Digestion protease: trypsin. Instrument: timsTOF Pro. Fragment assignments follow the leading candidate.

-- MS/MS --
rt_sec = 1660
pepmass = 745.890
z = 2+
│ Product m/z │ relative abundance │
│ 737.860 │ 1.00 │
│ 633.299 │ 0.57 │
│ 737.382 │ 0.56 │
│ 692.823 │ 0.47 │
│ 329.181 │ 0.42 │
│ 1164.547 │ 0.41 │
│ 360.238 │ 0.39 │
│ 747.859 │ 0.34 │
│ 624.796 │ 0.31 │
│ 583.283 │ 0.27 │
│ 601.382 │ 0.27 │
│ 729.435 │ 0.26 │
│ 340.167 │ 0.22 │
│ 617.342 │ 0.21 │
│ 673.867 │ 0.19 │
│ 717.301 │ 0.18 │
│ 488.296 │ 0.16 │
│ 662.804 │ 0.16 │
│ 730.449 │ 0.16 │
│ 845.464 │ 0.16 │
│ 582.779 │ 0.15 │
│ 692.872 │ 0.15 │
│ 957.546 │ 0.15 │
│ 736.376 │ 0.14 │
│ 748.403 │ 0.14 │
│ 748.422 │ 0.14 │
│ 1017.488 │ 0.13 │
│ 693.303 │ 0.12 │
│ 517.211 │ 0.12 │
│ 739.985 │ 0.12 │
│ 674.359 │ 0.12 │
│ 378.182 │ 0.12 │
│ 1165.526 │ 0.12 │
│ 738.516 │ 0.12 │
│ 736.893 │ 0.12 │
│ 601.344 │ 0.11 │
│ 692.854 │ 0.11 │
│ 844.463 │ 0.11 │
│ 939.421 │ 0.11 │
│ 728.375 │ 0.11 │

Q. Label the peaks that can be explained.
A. y3 = 360.238, y4 = 488.296, y5 = 601.382, y6 = 729.435, y7 = 844.463, y8 = 957.546, y11 2+ = 673.867, b5-NH3 = 517.211, precursor-H2O 2+ = 736.893, precursor-NH3 2+ = 737.382

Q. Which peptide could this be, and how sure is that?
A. GSNFQLDQLQGRK
Confidence in the match: 99%